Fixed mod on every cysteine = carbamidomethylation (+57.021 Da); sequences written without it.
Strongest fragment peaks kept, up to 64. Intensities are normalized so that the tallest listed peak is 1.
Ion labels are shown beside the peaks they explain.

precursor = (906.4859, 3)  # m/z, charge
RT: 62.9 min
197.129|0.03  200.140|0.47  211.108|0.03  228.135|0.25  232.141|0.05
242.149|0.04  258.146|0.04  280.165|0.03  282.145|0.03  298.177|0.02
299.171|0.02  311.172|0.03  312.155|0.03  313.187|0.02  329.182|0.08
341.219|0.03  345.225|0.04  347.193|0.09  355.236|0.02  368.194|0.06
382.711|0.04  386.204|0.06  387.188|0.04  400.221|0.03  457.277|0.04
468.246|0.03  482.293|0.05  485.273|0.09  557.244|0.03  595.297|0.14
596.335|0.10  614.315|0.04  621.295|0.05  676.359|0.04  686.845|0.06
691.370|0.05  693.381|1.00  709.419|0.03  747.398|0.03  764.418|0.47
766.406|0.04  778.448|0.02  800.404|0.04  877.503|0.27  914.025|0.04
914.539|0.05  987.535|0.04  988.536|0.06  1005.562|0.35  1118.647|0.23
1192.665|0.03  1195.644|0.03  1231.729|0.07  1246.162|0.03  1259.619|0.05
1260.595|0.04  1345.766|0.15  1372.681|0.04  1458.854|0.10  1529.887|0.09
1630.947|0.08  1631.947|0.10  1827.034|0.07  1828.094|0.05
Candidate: unidentified

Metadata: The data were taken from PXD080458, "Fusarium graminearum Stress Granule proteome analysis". The sample was prepared from Fusarium graminearum. Enzyme used for proteolysis: trypsin. These spectra were measured on Q Exactive.